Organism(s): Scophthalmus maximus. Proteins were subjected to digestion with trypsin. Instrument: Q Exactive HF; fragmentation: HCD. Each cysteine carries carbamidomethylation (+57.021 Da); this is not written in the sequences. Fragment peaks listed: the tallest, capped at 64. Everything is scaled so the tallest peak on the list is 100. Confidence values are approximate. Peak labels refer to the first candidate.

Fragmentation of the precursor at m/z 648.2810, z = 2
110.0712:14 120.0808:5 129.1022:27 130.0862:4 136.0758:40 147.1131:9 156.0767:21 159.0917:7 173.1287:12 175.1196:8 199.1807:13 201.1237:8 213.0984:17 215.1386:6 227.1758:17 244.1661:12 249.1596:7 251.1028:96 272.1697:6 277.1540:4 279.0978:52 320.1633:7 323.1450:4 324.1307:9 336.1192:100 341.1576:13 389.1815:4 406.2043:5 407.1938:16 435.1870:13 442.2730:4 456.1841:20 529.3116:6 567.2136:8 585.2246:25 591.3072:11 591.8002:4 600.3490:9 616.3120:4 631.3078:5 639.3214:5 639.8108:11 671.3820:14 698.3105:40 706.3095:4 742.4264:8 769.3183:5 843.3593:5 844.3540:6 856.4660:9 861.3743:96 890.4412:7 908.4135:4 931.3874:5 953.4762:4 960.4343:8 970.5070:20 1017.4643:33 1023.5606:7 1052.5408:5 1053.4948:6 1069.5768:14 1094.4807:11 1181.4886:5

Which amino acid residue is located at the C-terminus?
The residue is histidine (H).

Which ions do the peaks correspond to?
  156.0767 y1 +H
  213.0984 y2 +G
  341.1576 y3 +Q
  456.1841 y4 +D
  585.2246 y5 +E
  698.3105 y6 +L
  861.3743 y7 +Y
  960.4343 y8 +V
  1017.4643 y9 +G
  279.0978 b2 +DY
  336.1192 b3 +G
  435.1870 b4 +V
  323.1450 y3-H2O
  324.1307 y3-NH3
  567.2136 y5-H2O
  843.3593 y7-H2O
  844.3540 y7-NH3
  251.1028 a2
  407.1938 a4
  249.1596 internal YL-CO
  277.1540 internal YL
  320.1633 internal YGV
  110.0712 immonium H
  136.0758 immonium Y

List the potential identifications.
DYGVYLEDQGH - 0.99

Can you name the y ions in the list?
y1, y2, y3, y4, y5, y6, y7, y8 and y9.

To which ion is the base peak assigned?
Peak m/z 336.1192 -> b3: the first 3 residues (DYG), charge 1+.

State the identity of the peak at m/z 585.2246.
m/z: 585.2246 | Ion: y5 | Description: the last 5 residues (EDQGH), charge 1+

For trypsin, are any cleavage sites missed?
Missed cleavages: none.